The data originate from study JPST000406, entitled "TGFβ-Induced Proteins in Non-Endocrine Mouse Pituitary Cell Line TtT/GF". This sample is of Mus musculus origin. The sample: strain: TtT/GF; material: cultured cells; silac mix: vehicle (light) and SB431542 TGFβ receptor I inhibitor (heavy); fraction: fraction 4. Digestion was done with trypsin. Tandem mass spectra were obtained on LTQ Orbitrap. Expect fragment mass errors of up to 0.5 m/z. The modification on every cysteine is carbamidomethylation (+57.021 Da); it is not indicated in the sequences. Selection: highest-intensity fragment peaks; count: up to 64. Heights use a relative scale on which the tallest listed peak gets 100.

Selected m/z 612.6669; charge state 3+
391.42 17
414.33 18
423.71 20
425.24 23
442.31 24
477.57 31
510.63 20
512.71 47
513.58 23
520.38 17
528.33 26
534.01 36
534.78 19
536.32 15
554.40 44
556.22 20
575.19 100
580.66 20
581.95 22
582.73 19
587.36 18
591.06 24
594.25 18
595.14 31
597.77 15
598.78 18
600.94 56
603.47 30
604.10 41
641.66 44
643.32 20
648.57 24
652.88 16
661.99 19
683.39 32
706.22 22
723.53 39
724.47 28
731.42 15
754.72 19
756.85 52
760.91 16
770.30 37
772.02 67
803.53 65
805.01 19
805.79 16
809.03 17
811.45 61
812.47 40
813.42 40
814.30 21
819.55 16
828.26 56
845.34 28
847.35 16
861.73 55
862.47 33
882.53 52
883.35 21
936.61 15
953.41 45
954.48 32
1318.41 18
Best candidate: MVGGIAQIIAAQEEMLR(+6), probability 99%
Molecular formula: C72[13C]6H136N22O24S2 | Precursor error: +2.6 ppm | Cleavages seen: 10 of 16 | Source protein: Talin-1 (Tln1, P26039) | Position in protein: 2494-2510 | Species: Mus musculus
Annotated peaks: 425.24: y3, 442.31: b9²⁺, 477.57: y8²⁺, 534.01: y9²⁺, 536.32: y4-H2O, 554.40: y4, 641.66: b13²⁺, 683.39: y5, 770.30: b8, 772.02: b15²⁺, 803.53: y15²⁺, 811.45: y6, 812.47: y6+i, 819.55: b16-H2O²⁺, 828.26: b16²⁺, 882.53: y7, 883.35: y7+i, 936.61: b10-H2O or y8-NH3, 953.41: y8